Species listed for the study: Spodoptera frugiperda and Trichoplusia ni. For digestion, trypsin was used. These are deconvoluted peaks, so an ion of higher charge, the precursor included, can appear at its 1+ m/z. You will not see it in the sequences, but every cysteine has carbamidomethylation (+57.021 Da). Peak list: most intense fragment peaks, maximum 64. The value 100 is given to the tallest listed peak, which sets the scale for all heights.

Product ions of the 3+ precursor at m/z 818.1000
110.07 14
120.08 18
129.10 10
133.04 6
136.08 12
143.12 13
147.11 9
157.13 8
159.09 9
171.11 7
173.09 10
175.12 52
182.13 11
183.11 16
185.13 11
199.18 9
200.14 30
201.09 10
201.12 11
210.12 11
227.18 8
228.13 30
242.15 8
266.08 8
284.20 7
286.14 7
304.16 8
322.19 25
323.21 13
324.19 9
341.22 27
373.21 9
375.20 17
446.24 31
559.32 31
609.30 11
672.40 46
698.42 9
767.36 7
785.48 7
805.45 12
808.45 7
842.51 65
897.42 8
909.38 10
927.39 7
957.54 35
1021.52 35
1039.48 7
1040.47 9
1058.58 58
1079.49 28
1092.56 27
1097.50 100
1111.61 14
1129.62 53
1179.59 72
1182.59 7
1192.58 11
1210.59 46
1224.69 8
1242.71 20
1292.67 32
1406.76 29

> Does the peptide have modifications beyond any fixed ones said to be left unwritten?
No modifications to list.

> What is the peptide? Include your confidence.
EAISHAGTCLGILATDGILLAAER, 0.99

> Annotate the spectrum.
175.12: y(1) +R
304.16: y(2) +E
375.20: y(3) +A
446.24: y(4) +A
559.32: y(5) +L
672.40: y(6) +L
785.48: y(7) +I
842.51: y(8) +G
957.54: y(9) +D
1058.58: y(10) +T
1129.62: y(11) +A
1242.71: y(12) +L
201.09: b(2) +EA
609.30: b(6)
767.36: b(8) +GT
927.39: b(9) +C
1097.50: b(11) +LG
1210.59: b(12) +I
1111.61: y(11)-H2O
1224.69: y(12)-H2O
909.38: b(9)-H2O
1079.49: b(11)-H2O
1192.58: b(12)-H2O
173.09: a(2)
1182.59: a(12)
143.12: internal-LG-CO
157.13: internal-AI-CO
171.11: internal-LG
183.11: internal-IS-H2O
185.13: internal-AI
199.18: internal-IL-CO
201.12: internal-IS
227.18: internal-IL
284.20: internal-LGI
110.07: H immonium
133.04: C(cam) immonium

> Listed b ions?
b2, b6, b8, b9, b11 and b12.